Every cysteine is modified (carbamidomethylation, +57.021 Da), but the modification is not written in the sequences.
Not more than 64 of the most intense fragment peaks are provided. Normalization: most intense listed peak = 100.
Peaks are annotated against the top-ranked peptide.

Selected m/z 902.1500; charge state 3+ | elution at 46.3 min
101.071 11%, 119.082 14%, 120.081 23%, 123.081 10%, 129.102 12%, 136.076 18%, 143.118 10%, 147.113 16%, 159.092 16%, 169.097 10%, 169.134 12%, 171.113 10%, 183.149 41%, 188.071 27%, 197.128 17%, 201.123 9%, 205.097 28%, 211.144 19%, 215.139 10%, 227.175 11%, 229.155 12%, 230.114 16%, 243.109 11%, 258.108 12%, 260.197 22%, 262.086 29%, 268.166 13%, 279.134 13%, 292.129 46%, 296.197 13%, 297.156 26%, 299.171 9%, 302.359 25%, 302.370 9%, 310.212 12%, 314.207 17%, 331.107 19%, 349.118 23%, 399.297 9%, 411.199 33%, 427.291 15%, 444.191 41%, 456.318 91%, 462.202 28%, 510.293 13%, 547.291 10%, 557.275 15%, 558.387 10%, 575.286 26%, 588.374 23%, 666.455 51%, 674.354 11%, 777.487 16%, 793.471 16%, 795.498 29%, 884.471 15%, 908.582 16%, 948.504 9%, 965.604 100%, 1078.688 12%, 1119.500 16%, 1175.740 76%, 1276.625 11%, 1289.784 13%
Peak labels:
  147.113 y(1)
  260.197 y(2)
  456.318 y(4)
  666.455 y(6)
  795.498 y(7)
  908.582 y(8)
  965.604 y(9)
  1078.688 y(10)
  1175.740 y(11)
  588.374 y(11)²⁺
  1289.784 y(12)
  793.471 y(15)²⁺
  262.086 b(2)
  349.118 b(3)
  462.202 b(4)
  575.286 b(5)
  674.354 b(6)
  1119.500 b(10)
  129.102 y(1)-H2O
  777.487 y(7)-H2O
  331.107 b(3)-H2O
  444.191 b(4)-H2O
  557.275 b(5)-H2O
  547.291 a(5)
  143.118 internal IG-CO
  169.097 internal PA
  169.134 internal PV-CO
  171.113 internal IG
  183.149 internal PI-CO
  197.128 internal PV
  201.123 internal SL
  211.144 internal PI
  227.175 internal LI
  243.109 internal QN
  268.166 internal PIG
  296.197 internal SLI-H2O
  297.156 internal PAQ
  310.212 internal IPV
  314.207 internal SLI
  411.199 internal PAQN
  510.293 internal PIGIE
  101.071 imm Q
Peptide: TCSLIVDDNTPAQNPIGIEPIPVIK, probability 99%
Chemical formula: C119H198N30O39S
Theoretical neutral mass: 2703.4153 Da
Mass error: +4.7 ppm
Intensity explained: 74%
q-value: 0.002
Source protein: DNA polymerase III subunit gamma/tau (dnaZX, Q5ZRX2)
Protein positions: 376-400
Protein's organism: Legionella pneumophila
Measured neutral mass: 2703.428 Da
Order not fixed by the main ion series: T1-C2, D7-T10, P11-Q13, P20-I21, P22-V23

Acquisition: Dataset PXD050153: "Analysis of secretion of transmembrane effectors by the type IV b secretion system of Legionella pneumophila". Taxonomy: Legionella pneumophila. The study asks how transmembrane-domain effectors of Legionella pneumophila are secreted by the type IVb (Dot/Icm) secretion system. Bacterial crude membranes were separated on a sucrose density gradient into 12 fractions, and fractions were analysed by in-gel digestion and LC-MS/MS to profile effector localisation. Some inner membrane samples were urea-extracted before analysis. The digestion used trypsin. The instrument was Q Exactive, and the fragmentation method was HCD.